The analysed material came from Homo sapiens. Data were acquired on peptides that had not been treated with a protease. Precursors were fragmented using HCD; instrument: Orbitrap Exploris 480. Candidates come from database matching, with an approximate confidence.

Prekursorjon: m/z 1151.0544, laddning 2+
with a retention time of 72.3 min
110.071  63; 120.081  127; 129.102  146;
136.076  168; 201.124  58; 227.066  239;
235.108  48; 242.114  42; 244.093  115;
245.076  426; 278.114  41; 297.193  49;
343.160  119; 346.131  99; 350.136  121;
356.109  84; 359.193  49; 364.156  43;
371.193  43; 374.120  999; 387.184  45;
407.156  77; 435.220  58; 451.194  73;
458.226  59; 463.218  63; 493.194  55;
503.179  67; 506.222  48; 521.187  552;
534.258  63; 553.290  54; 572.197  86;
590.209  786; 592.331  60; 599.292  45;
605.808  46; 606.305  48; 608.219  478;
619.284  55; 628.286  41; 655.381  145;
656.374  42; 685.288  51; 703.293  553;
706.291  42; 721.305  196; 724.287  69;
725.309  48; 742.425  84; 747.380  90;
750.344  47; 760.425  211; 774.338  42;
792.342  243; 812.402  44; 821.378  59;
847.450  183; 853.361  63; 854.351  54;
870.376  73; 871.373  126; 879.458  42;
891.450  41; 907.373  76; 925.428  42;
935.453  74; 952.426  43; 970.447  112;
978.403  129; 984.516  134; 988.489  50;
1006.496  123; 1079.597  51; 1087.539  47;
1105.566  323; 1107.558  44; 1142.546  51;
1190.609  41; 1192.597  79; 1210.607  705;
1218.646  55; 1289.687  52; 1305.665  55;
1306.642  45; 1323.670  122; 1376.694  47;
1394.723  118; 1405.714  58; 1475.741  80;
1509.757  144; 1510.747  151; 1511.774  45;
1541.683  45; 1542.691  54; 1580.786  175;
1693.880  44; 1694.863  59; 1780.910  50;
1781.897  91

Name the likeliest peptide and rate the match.
(ac)-SDEFSLADALPEHSPAKTSAVS
Probability: 0.99

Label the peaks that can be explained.
y6 = 592.331, y8 = 760.425, y9 = 847.450, y10 = 984.516, y12 = 1210.607, y12 2+ = 605.808, y13 = 1323.670, y14 = 1394.723, y15 = 1509.757, y16 = 1580.786, y17 = 1693.880, y18 = 1780.910, b2 = 245.076, b3 = 374.120, b4 = 521.187, b5 = 608.219, b6 = 721.305, b7 = 792.342, b8 = 907.373, b9 = 978.403, b14 = 1541.683, y12-H2O = 1192.597, y13-H2O = 1305.665, y13-NH3 = 1306.642, y14-H2O = 1376.694, b2-H2O = 227.066, b3-H2O = 356.109, b4-H2O = 503.179, b5-H2O = 590.209, b6-H2O = 703.293, b7-H2O = 774.338, a3 = 346.131, a4 = 493.194, parent-NH3 2+ = 1142.546, int. SL = 201.124, int. FS = 235.108, int. PAK = 297.193, int. TSAV = 359.193, int. LADA = 371.193, int. PEHS = 451.194, int. PEHSPA = 619.284, imm(H) = 110.071, imm(F) = 120.081, y12 2+ iso1 = 606.305, y15 iso1 = 1510.747, b14 iso1 = 1542.691